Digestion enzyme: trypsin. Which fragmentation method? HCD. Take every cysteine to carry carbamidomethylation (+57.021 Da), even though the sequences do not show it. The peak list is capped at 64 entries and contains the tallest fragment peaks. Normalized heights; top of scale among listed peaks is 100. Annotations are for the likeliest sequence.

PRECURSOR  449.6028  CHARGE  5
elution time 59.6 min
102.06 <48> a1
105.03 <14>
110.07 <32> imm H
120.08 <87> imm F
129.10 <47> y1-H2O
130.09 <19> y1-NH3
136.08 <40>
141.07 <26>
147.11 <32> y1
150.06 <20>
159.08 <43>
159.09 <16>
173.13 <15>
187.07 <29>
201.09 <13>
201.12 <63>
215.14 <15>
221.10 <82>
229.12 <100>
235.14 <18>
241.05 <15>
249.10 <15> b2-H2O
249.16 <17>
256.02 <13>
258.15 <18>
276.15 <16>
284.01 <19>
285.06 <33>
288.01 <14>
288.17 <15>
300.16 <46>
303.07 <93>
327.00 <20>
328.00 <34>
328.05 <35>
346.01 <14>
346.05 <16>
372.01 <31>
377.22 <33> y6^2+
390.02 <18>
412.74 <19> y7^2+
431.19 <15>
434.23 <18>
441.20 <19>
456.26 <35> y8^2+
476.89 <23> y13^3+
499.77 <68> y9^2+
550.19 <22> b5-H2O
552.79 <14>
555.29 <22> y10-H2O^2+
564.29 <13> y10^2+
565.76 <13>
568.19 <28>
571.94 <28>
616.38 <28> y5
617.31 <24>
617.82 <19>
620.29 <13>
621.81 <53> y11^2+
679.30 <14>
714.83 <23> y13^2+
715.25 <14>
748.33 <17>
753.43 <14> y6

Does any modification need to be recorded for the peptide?
Modifications to report: none.

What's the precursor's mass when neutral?
Evaluating 5 × (m/z − 1.00728) gives 2242.978 Da.

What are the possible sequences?
EHDGEFTGEDESSAHALERK [0.98]

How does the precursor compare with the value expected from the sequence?
Calc. m/z 449.6018, error +2.2 ppm.